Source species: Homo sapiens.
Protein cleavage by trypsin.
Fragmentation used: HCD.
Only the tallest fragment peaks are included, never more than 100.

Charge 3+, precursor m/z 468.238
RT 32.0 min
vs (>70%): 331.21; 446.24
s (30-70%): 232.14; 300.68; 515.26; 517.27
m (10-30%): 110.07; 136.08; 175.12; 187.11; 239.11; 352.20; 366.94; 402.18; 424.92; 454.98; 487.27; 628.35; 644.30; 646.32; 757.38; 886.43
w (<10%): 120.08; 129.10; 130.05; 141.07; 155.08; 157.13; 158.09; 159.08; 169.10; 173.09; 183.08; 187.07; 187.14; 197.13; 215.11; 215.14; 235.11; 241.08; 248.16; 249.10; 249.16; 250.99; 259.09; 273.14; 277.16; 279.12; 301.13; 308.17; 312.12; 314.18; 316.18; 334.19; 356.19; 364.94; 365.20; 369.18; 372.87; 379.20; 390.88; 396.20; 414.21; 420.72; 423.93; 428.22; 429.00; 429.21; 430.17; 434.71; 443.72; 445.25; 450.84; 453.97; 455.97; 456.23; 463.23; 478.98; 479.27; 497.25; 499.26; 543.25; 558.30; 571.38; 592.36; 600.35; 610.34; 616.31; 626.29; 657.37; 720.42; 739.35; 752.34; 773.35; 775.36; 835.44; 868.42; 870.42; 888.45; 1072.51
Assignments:
- 331.21: y_3
- 446.24: y_4
- 517.27: y_5
- 232.14: y_2
- 515.26: b_4
- 646.32: y_6
- 352.20: b_3
- 757.38: b_6
- 487.27: a_4
- 628.35: b_5
- 175.12: y_1
- 136.08: Y immonium
- 239.11: int. TH
- 110.07: H immonium
- 886.43: b_7
- 402.18: int. THY
- 775.36: y_7
- 241.08: int. EE-H2O
- 215.11: y_2-NH3
- 334.19: b_3-H2O
- 301.13: int. HY
- 158.09: y_1-NH3
- 600.35: a_5
- 273.14: int. HY-CO
- 543.25: int. HYIE
- 259.09: int. EE
- 187.07: int. AN[+0.9840]
- 428.22: y_4-H2O
- 868.42: b_7-H2O
- 249.16: int. YI-CO
- 379.20: b_6++
- 443.72: b_7++
- 314.18: y_3-NH3
- 215.14: b_2
- 429.21: y_4-NH3
- 187.14: a_2
- 610.34: b_5-H2O
- 888.45: y_8
- 497.25: b_4-H2O
- 277.16: int. YI
- 197.13: b_2-H2O
- 414.21: int. HYI
- 159.08: int. AN[+0.9840]-CO
- 434.71: b_7-H2O++
Match: LTHYIEEAN[+0.9840]VGR
Estimated confidence: 0.99
Modifications: deamidation on N9 | Theoretical neutral mass: 1401.6888 Da | Bond coverage: 10 of 11